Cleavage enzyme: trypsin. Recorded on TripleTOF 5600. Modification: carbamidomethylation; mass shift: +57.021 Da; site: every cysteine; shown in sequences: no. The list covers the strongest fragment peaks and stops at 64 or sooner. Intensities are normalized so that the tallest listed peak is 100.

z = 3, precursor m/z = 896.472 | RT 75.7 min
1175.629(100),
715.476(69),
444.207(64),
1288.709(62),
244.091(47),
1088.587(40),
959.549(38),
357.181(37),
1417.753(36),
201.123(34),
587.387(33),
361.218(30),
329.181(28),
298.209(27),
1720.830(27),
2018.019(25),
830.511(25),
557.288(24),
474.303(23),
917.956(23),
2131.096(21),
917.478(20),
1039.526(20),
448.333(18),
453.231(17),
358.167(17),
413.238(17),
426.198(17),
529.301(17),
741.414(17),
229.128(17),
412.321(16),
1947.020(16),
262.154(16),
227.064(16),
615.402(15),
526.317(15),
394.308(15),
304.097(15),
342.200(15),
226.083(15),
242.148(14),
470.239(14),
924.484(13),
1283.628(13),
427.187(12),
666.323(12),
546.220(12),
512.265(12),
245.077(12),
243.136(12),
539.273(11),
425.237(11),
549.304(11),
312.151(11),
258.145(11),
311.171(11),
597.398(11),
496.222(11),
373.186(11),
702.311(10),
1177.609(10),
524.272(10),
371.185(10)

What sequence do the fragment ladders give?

The neutral mass calculated from the precursor m/z 896.472 and charge 3+ is 2686.394 Da.

The y ions, taken from the C-terminus, build up from water plus a proton (19.018):
y2 262.154: +243.136 = a gap that could be D + K, or R + S
y3 361.218: +99.064 = V
y4 474.303: +113.085 = L/I
y5 587.387: +113.084 = L/I
y6 715.476: +128.089 = K
y7 830.511: +115.035 = D
y8 959.549: +129.038 = E
y9 1088.587: +129.038 = E
y10 1175.629: +87.042 = S
y11 1288.709: +113.080 = L/I
y12 1417.753: +129.044 = E
y ion 1720.830: +303.077 = a gap that this step does not resolve
y ion 2018.019: +297.189 = a gap that this step does not resolve
y ion 2131.096: +113.077 = L/I
The gap from the last y ion to the whole peptide (MH+) is 556.31, which corresponds to a gap that this step does not resolve

b ladder from the N-terminus, baseline proton = 1.007:
b2 201.123: +200.116 = a gap that could be L/I + S, or T + V
b3 329.181: +128.058 = Q
b4 444.207: +115.026 = D
b5 557.288: +113.081 = L/I
b7 741.414: +184.126 = a gap that could be A + L/I

b 741.414 plus y 2018.019 differs from the neutral mass plus two protons by 71.02 = A
b 741.414 plus y 1720.830 differs from the neutral mass plus two protons by 226.16 = a gap consistent with L/I + L/I

The steps fix [200.116 Da]QDLLA[226.16 Da][303.077 Da]ELSEEDKLLV[243.136 Da], where a mass stands for residues that they leave open. L stands for leucine or isoleucine, which have the same mass.

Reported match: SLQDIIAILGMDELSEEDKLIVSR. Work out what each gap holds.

The gap of 200.116 is SL, calculated 200.116.
The gap of 226.16 is IL, calculated 226.168.
The gap of 303.077 is GMD, calculated 303.089.
The gap of 243.136 is SR, calculated 243.133.
The whole peptide comes to 2686.410 Da, against 2686.394 measured.

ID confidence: confident, 99%
Peak annotations: {"b2": 201.123, "internal DE-H2O": 227.064, "internal LQ": 242.148, "internal QD": 244.091, "internal DE": 245.077, "y2": 262.154, "internal GMD": 304.097, "b3-H2O": 311.171, "b3-NH3": 312.151, "b3": 329.181, "internal DII": 342.200, "y3": 361.218, "internal DIIA": 413.238, "b4-H2O": 426.198, "b4-NH3": 427.187, "b4": 444.207, "y4": 474.303, "a5": 529.301, "b5-H2O": 539.273, "b5": 557.288, "y5": 587.387, "y6": 715.476, "b7": 741.414, "y7": 830.511, "y16++": 917.478, "y8": 959.549, "y9": 1088.587, "y10": 1175.629, "y11": 1288.709, "y12": 1417.753, "y15": 1720.830, "y17": 1947.020, "y18": 2018.019, "y19": 2131.096}